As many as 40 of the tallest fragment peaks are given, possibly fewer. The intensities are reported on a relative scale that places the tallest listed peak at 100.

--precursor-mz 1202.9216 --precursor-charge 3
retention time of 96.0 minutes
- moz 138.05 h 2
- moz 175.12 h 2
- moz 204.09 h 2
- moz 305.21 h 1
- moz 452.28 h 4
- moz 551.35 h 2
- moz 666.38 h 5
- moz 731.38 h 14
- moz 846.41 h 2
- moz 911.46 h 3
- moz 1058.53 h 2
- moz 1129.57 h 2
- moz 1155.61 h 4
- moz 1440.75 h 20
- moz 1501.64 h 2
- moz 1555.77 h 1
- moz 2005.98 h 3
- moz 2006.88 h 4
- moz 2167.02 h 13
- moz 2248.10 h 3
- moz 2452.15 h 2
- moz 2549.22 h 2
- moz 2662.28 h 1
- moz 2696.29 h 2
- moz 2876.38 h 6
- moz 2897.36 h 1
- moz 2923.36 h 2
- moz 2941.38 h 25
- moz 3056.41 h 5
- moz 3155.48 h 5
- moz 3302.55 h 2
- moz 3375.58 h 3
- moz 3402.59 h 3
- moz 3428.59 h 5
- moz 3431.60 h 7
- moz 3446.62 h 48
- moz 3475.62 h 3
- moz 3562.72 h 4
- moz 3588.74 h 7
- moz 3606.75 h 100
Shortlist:
1. (+304.21)-FVDGGMFATELEYMRDPSTPLVDLNSNQR [0.99]
Mods: a TMTpro tag on the N-terminus
Elemental formula: C151[13C]7H245N39[15N]2O51S2
Calculated monoisotopic mass: 3605.7455 Da
Precursor error: -0.7 ppm
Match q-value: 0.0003
Protein: Phosphoinositide 3-kinase regulatory subunit 4 (Pik3r4, P0C0R5)
Location: 202-230
Neutral mass: 3605.743 Da
Stretches of unproven order: G4-M6, T9-E10, L11-E12, Y13-R15, P17-T19, L24-Q28
Fragment annotation: y1 at 175.12 | tag ion at 305.21 | b1 at 452.28 | b2 at 551.35 | b3 at 666.38 | y6 at 731.38 | y7 at 846.41 | b6 at 911.46 | b7 at 1058.53 | b8 at 1129.57 | y10 at 1155.61 | y13 at 1440.75 | y14 at 1555.77 | y17 at 2005.98 | b16 at 2167.02 | y19 at 2248.10 | b19 at 2452.15 | b20 at 2549.22 | b21 at 2662.28 | y23 at 2696.29 | b23 at 2876.38 | y26-H2O at 2923.36 | y26 at 2941.38 | y27 at 3056.41 | y28 at 3155.48 | parent at 3606.75

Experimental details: Source organism: Rattus norvegicus. The sample: material: hippocampus; time: aged (70 weeks old at start); tmt mix: ethanol gavage and water gavage rats; fraction: 2. Digestion was done with trypsin. Data acquired on Q Exactive HF.